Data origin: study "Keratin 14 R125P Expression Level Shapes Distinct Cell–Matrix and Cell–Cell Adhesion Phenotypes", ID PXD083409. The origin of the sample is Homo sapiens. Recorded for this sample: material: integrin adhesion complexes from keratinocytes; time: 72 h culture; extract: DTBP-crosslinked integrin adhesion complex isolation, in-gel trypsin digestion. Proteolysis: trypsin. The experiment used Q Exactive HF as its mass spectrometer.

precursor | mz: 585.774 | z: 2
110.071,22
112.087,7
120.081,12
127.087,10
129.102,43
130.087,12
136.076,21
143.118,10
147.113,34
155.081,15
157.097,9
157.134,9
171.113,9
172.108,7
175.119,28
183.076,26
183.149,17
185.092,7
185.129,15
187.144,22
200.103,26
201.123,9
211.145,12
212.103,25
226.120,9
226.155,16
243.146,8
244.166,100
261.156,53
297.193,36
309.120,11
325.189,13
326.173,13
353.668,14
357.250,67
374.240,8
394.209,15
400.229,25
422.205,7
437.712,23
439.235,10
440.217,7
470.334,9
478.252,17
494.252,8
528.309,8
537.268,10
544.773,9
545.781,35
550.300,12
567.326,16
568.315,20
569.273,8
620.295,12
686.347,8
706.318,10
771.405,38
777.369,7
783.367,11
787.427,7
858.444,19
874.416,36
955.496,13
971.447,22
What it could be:
1. AQSTYFNDPK | 0.99
Modified residues: none
Formula: C52H75N13O18
Matched intensity: 28%
Cleavages seen: 4 of 9
Protein match: Proprotein convertase subtilisin/kexin type 5 (PCSK5, Q92824)
Position in protein: 121-130
Protein's organism: Homo sapiens
Measured neutral mass: 1169.533 Da
Assignments: 244.166 is y2 | 129.102 is y1-H2O | 147.113 is y1 | 183.076 is b2-NH3 | 200.103 is b2 | 971.447 is y8 | 136.076 is imm(Y) | 226.155 is y2-H2O | 130.087 is y1-NH3 | 120.081 is imm(F) | 783.367 is y6 | 172.108 is a2